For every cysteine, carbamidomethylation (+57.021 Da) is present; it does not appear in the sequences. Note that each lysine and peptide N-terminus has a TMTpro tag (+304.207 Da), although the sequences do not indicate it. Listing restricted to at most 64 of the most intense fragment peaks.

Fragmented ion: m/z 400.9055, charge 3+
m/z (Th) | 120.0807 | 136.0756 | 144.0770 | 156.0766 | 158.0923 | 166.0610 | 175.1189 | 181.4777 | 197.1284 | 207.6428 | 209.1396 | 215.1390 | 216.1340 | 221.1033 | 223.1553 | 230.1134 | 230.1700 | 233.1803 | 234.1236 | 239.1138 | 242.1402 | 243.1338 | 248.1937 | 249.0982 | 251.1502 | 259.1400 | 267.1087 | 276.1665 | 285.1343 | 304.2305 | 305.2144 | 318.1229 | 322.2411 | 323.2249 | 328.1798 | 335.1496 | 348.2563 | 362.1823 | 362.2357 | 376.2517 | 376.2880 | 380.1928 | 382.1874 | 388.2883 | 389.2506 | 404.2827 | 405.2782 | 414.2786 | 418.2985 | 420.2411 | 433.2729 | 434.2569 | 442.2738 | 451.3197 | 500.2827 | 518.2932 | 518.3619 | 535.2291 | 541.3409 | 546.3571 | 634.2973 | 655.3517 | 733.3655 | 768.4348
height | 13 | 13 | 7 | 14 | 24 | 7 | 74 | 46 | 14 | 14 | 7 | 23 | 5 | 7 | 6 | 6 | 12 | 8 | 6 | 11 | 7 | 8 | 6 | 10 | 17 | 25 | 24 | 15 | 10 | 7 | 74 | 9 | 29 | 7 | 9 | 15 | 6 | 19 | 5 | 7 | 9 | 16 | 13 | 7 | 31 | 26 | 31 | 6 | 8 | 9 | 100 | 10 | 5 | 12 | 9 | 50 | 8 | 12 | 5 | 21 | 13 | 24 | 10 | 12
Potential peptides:
1. QLHEITR | 0.99
Modifications: only the fixed ones | Chemical formula: C46[13C]7H90N14[15N]2O15 | Backbone bonds with an ion: 6 of 6 | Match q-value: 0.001 | Precursor neutral mass: 1199.695 Da
Assignments:
- y1-NH3, 158.0923
- y1, 175.1189
- internal-IT-H2O, 197.1284
- internal-IT, 215.1390
- internal-LH-CO, 223.1553
- internal-HE-CO, 239.1138
- internal-EI, 243.1338
- internal-HE-H2O, 249.0982
- internal-LH, 251.1502
- y2-NH3, 259.1400
- internal-HE, 267.1087
- y2, 276.1665
- intact tag, 305.2144
- y5++, 328.1798
- internal-LHE-H2O, 362.1823
- internal-LHE, 380.1928
- y3, 389.2506
- a1, 405.2782
- b1, 433.2729
- y4-H2O, 500.2827
- y4, 518.2932
- a2, 518.3619
- b2, 546.3571
- y5, 655.3517
- y6, 768.4348

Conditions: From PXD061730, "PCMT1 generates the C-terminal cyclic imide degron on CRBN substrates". Organisms in this study: Homo sapiens and Mus musculus. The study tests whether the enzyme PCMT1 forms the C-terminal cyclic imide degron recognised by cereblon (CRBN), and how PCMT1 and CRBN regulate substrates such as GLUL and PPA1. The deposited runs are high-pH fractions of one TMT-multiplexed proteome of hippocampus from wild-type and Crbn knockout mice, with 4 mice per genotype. Proteins were cut into peptides with trypsin. The measurements used Orbitrap Eclipse as the mass spectrometer and HCD for fragmentation.